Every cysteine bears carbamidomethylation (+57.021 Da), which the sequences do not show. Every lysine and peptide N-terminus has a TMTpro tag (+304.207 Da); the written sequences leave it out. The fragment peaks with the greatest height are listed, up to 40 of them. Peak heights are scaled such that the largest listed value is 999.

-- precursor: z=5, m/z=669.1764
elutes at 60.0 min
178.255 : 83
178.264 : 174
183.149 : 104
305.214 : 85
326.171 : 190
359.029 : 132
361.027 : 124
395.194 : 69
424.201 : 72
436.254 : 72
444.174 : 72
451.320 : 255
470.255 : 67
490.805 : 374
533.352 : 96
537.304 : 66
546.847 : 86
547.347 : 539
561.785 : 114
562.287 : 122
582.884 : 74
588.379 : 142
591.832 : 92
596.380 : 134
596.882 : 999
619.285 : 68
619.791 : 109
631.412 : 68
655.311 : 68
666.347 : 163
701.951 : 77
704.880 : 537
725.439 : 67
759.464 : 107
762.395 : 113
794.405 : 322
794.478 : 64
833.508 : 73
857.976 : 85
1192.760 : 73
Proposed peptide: KNEIVPIDSTLDPETLQDHHK
Probability: 0.99
Mass error: +0.2 ppm
Intensity explained: 59%
Bonds covered: 11 of 20
Protein: Nesprin-1 (Syne1, Q6ZWR6)
Position in protein: 8575-8595
Identified fragments:
596.882: b(5)++
547.347: b(4)++
704.880: y(9)++
490.805: b(3)++
451.320: y(1)
326.171: int. PID
588.379: y(2)
762.395: y(10)++
759.464: b(8)++
591.832: y(7)++
305.214: whole tag
701.951: b(7)++
1192.760: b(5)
470.255: y(9)+++
725.439: y(3)

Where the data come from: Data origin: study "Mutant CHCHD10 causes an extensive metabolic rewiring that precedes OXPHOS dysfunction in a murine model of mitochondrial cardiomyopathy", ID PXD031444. The sample material stems from Mus musculus. The sample: material: heart. The protein sample was treated with trypsin for digestion. Setup: Orbitrap Fusion Lumos, HCD.